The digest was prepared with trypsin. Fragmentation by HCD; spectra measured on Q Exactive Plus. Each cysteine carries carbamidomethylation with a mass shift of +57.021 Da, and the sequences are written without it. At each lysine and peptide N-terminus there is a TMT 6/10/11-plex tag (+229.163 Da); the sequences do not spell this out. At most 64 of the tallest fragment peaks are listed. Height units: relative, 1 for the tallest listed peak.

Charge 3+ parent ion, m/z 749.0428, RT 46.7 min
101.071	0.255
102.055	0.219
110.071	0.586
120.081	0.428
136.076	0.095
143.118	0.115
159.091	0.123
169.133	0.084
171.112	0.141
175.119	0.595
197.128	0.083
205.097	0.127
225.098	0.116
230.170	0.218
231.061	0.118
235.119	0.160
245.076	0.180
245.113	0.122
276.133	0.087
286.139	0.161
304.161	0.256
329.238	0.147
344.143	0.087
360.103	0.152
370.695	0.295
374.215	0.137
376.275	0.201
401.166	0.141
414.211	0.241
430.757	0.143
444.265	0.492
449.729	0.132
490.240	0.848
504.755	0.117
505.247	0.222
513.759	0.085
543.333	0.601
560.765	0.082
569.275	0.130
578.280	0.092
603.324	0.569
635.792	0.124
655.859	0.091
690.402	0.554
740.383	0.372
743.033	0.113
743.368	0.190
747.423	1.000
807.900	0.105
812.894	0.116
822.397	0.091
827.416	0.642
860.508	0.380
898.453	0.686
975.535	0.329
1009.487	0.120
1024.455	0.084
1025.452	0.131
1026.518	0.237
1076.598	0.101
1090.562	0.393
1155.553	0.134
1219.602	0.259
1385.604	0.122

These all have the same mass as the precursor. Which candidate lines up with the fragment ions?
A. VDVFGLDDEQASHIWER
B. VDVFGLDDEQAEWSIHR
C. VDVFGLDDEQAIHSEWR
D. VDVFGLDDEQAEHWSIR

Select A (VDVFGLDDEQASHIWER).

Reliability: secure
Ions assigned:
ion	m/z
Imm-Q	101.071
Imm-E	102.055
Imm-H	110.071
Imm-F	120.081
int(GL-CO)	143.118
Imm-W	159.091
int(GL)	171.112
y1	175.119
int(FG)	205.097
int(SH)	225.098
whole tag	230.170
int(DD)	231.061
int(DE)	245.076
int(GLD)	286.139
y2	304.161
b1	329.238
int(LDD)	344.143
int(DDE)	360.103
y5++	370.695
int(GLDD)	401.166
y6++	414.211
b2	444.265
y7++	449.729
y3	490.240
y8-H2O++	504.755
y8-NH3++	505.247
y8++	513.759
b3	543.333
y9-H2O++	569.275
y9++	578.280
y4	603.324
y10++	635.792
b4	690.402
y5	740.383
precursor-H2O+++	743.033
precursor-NH3+++	743.368
b5	747.423
b13-H2O++	812.894
y6	827.416
b6	860.508
y7	898.453
b7	975.535
y8-NH3	1009.487
y8	1026.518
b8	1090.562
y9	1155.553
b9	1219.602
y11	1385.604